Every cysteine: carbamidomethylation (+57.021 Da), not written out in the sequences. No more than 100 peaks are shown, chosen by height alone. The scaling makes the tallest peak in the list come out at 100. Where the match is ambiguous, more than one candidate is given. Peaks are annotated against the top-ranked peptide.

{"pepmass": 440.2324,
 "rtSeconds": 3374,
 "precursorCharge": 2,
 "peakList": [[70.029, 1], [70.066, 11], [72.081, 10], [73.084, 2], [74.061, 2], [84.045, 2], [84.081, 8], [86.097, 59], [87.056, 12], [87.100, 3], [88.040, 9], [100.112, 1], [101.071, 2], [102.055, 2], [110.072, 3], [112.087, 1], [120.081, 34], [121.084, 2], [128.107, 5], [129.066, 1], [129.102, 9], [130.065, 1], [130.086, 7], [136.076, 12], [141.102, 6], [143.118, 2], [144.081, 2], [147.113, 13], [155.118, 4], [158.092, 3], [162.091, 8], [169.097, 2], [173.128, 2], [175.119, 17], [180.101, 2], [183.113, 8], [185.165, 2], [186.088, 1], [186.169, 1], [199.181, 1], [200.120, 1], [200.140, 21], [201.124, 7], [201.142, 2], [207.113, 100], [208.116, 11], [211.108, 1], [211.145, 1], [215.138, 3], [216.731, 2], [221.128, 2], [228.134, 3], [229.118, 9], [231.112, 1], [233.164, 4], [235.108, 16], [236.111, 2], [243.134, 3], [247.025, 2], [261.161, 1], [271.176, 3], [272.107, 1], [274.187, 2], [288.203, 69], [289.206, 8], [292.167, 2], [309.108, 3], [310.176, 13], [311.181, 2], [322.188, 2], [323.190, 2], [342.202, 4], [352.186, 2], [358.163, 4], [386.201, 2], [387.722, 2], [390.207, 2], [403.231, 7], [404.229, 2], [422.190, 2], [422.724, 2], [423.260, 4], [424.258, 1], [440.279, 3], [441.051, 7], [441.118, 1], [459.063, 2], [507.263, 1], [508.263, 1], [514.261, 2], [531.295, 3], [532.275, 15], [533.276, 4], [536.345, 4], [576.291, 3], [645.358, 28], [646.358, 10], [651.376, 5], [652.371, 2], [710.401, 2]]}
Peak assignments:
  175.119 y1+ +R
  288.203 y2+ +I
  403.231 y3+ +D
  532.275 y4+ +E
  645.358 y5+ +L
  235.108 b2+ +SF
  158.092 y1-NH3+
  271.176 y2-NH3+
  386.201 y3-NH3+
  514.261 y4-H2O+
  207.113 a2+
  201.124 DI-CO internal
  215.138 LE-CO internal
  229.118 DI internal
  233.164 FL-CO internal
  243.134 LE internal
  261.161 FL internal
  358.163 LED internal
  84.045 imm(E-H2O)
  86.097 imm(L/I)
  88.040 imm(D)
  102.055 imm(E)
  112.087 imm(R-NH3)
  120.081 imm(F)
  87.100 imm(L/I) isotope
  121.084 imm(F) isotope
  208.116 a2+ isotope
  236.111 b2+ isotope
  289.206 y2+ isotope
  533.276 y4+ isotope
  646.358 y5+ isotope
Putative IDs:
- SFLEDIR (confidence 99%)
Intensity explained: 63%
Cleavages seen: 5 of 6
Taxon: Homo sapiens
Observed mass: 878.450 Da
Residues the ladder does not order: S1-F2

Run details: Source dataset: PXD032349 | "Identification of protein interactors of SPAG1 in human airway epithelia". Source organism: Homo sapiens. Digestion protease: trypsin. Fragmentation by HCD; spectra measured on Q Exactive HF.